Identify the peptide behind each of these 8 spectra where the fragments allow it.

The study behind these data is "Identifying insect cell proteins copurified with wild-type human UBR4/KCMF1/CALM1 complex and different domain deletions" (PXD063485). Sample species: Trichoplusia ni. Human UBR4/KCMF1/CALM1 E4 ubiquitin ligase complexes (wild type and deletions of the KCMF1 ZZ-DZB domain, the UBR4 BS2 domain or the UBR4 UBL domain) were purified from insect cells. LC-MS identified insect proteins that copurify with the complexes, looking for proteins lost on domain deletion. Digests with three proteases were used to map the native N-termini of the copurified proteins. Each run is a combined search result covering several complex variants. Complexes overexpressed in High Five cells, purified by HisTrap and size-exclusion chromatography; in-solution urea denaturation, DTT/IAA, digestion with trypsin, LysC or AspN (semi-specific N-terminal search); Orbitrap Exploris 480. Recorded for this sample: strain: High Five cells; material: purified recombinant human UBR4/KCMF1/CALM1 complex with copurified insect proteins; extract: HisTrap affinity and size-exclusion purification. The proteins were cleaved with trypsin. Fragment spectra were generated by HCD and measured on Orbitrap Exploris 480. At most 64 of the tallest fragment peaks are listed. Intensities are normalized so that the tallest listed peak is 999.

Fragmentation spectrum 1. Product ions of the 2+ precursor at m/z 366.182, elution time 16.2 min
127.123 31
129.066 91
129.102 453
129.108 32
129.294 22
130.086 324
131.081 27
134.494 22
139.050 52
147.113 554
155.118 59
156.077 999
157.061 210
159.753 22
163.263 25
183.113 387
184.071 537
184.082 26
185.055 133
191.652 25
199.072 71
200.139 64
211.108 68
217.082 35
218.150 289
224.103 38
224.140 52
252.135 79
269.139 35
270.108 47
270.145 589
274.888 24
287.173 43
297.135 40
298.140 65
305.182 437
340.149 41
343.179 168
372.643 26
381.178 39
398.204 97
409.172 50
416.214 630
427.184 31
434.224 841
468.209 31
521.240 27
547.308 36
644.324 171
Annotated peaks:
147.11	y1
218.15	y2
305.18	y3
434.22	y4
547.31	y5
185.06	b2
298.14	b3
427.18	b4
129.10	y1-H2O
130.09	y1-NH3
200.14	y2-H2O
287.17	y3-H2O
416.21	y4-H2O
409.17	b4-H2O
157.06	a2
270.15	a3
199.07	internal-ES-H2O
217.08	internal-ES
Potential peptides: {"D(-h2o)SLESAK": "about even", "DS(-h2o)LESAK": "less likely"}
The doubt is over which residue is modified.

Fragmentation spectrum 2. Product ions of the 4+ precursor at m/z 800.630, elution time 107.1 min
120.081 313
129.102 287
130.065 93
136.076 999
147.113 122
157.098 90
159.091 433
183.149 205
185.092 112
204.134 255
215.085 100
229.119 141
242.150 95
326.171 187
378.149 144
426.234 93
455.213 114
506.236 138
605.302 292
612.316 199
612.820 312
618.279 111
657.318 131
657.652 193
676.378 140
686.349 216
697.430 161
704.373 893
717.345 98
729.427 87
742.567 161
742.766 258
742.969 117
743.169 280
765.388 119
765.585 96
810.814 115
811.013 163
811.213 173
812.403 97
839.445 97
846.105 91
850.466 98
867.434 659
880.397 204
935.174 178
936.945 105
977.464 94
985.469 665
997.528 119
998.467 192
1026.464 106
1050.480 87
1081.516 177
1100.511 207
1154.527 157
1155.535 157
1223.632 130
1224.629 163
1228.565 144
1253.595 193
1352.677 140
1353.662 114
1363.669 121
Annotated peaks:
147.11	y1
204.13	y2
1026.46	y8
1154.53	y9
1253.60	y10
880.40	y14++
936.95	y15++
985.47	y16++
657.32	y16+++
1100.51	y18++
506.24	b4
605.30	b5
704.37	b6
867.43	b7
998.47	b8
1228.57	b10
129.10	y1-H2O
1081.52	b9-H2O
676.38	a6
839.45	a7
229.12	internal-EV
326.17	internal-PID
455.21	internal-EPID
618.28	internal-PIDEY
717.35	internal-PIDEYV
136.08	immonium Y
657.65	y16+++ 13C
1155.54	y9 13C
Potential peptides: {"RGYEVVYMTEPIDEYVVQQMREYDGK selected as M+2": "almost certain"}
Elemental formula: C141H213N35O46S2
Intensity explained: 56%
Cleavages seen: 13 of 25

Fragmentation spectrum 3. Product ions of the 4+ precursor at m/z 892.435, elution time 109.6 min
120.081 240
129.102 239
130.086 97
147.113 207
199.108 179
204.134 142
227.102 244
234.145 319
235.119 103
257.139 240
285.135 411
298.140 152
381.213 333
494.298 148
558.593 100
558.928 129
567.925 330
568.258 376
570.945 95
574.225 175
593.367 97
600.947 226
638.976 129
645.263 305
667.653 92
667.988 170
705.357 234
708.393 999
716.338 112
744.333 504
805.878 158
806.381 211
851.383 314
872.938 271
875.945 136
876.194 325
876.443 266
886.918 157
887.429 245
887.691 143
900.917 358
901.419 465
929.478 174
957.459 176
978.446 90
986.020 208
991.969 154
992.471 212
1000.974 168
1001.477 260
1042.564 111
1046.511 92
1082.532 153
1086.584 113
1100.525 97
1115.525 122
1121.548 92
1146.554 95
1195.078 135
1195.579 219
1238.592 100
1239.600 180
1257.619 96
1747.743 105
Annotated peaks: no ion series assigned
Potential peptides: unassigned

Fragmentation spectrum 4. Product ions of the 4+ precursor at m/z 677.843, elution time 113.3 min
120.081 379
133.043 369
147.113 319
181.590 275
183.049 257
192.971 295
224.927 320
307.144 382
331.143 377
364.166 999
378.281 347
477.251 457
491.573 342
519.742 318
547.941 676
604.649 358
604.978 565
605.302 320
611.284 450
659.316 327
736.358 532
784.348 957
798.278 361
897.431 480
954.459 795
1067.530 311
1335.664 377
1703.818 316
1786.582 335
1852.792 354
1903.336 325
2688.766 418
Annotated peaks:
147.11	y1
307.14	y2
364.17	y3
477.25	y4
784.35	y6
897.43	y7
954.46	y8
1067.53	y9
611.28	b10++
736.36	b12++
547.94	b14+++
604.65	b16+++
659.32	b11-NH3++
331.14	internal-GLC(cam)
120.08	immonium F
133.04	immonium C(cam)
604.98	b16+++ 13C
Potential peptides: {"(carb)-DLHSSTYARFLHLGLGLC(cam)FLGC(cam)K": "less likely"}

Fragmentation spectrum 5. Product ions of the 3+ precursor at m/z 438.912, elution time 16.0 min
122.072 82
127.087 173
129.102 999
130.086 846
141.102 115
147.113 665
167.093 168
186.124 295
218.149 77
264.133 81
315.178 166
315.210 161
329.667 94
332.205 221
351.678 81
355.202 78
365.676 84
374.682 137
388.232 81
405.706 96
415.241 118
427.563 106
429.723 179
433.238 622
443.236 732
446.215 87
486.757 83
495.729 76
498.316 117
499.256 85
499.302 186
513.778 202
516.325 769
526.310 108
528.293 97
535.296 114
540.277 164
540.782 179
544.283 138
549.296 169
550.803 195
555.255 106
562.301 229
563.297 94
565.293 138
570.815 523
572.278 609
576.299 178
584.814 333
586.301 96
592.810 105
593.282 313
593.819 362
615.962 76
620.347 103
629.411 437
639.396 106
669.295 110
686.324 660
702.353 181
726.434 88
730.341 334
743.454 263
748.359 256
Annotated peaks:
147.11	y1
218.15	y2
516.33	y5
629.41	y6
315.21	y6++
743.45	y7
315.18	b2
443.24	b3
572.28	b4
686.32	b5
513.78	b8++
549.30	b9++
584.81	b10++
129.10	y1-H2O
130.09	y1-NH3
499.30	y5-NH3
726.43	y7-NH3
555.26	b4-NH3
669.30	b5-NH3
540.78	b9-NH3++
576.30	b10-NH3++
415.24	a3
544.28	a4
433.24	prec-NH3+++
Potential peptides: {"(cam)-RTQENLARAAK": "more likely than not"}

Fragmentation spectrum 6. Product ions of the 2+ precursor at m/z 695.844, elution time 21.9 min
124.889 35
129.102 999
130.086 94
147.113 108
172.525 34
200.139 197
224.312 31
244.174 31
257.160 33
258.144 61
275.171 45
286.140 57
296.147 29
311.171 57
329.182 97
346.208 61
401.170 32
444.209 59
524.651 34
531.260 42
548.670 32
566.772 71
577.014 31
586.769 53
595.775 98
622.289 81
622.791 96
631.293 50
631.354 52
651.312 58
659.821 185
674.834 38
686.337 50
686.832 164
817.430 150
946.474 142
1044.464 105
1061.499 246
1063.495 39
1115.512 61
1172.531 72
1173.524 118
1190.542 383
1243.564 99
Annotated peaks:
147.11	y1
275.17	y2
346.21	y3
631.35	y5
817.43	y6
946.47	y7
1061.50	y8
1190.54	y9
595.78	y9++
659.82	y10++
200.14	b2
329.18	b3
444.21	b4
1044.46	b8
1115.51	b9
1243.56	b10
622.29	b10++
129.10	y1-H2O
130.09	y1-NH3
257.16	y2-H2O
258.14	y2-NH3
1172.53	y9-H2O
1173.52	y9-NH3
586.77	y9-H2O++
651.31	y10-NH3++
311.17	b3-H2O
686.34	prec-H2O++
686.83	prec-NH3++
622.79	b10++ 13C
Potential peptides: {"AKEDEWREAQK selected as M+1": "almost certain"}
Elemental formula: C59H92N18O21
Intensity explained: 87%
Cleavages seen: 9 of 10

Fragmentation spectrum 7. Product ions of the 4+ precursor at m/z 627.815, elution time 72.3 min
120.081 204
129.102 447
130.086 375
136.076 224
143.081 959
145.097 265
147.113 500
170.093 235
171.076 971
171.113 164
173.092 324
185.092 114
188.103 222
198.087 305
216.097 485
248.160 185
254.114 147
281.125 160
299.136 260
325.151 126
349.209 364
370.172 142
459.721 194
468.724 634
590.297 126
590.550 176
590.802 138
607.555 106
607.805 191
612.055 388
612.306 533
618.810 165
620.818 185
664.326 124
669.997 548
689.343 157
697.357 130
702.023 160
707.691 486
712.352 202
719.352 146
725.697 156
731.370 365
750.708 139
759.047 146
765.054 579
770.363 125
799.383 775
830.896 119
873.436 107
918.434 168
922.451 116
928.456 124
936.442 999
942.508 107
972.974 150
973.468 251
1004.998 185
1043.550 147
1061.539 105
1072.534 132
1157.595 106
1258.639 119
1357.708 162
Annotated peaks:
147.11	y1
248.16	y2
349.21	y3
712.35	y6
799.38	y7
936.44	y8
468.72	y8++
670.00	y19+++
707.69	y20+++
731.37	y21+++
765.05	y22+++
216.10	b2
1258.64	b13
129.10	y1-H2O
130.09	y1-NH3
918.43	y8-H2O
459.72	y8-H2O++
198.09	b2-H2O
299.14	b3-H2O
370.17	b4-H2O
620.82	b13-H2O++
188.10	a2
145.10	internal-TA-CO
171.11	internal-IG
173.09	internal-TA
120.08	immonium F
Potential peptides: {"(cam)-GTTAIGSARDTVANTVHSTFDTTK": "about even"}

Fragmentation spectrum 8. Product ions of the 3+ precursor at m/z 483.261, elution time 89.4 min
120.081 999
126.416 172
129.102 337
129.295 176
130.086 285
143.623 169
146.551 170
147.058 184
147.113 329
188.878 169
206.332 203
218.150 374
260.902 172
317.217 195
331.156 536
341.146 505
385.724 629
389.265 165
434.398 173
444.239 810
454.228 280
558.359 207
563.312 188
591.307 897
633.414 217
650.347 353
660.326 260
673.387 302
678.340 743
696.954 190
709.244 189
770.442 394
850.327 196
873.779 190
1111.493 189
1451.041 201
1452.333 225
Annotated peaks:
147.11	y1
218.15	y2
317.22	y3
558.36	y5
673.39	y6
770.44	y7
385.72	y7++
331.16	b2
444.24	b3
591.31	b4
678.34	b5
129.10	y1-H2O
130.09	y1-NH3
660.33	b5-H2O
147.06	a1
563.31	a4
650.35	a5
341.15	internal-PDQ
454.23	internal-PDQI
120.08	immonium F
Potential peptides: {"(carb)-MRIFSPDQIVAK": "highly likely"}
Elemental formula: C64H106N18O18S
Intensity explained: 74%
Cleavages seen: 9 of 11